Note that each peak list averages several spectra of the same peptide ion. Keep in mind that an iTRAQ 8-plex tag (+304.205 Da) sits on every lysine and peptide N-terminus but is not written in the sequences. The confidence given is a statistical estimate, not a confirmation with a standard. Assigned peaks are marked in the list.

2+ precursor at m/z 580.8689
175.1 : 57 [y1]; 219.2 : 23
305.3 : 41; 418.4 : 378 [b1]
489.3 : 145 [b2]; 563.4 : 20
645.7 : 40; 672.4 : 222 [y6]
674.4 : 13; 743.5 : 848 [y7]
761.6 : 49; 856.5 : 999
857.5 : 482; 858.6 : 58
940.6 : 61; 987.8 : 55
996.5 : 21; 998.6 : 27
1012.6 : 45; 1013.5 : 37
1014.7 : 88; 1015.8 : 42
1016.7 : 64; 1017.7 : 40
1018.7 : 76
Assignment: LAAALIER (prob. 95%)
Modifications: only the fixed ones; Monoisotopic mass: 1159.7232 Da; Matched intensity: 42%; Backbone bonds with an ion: 3 of 7; Protein: Aspartate aminotransferase, chloroplastic (ASP5, P46248); Residues: 160-167; Order taken from the database: A3-E7

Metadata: Species sampled: Arabidopsis thaliana. Ions fragmented via CID. Fragment tolerance: 0.5 m/z.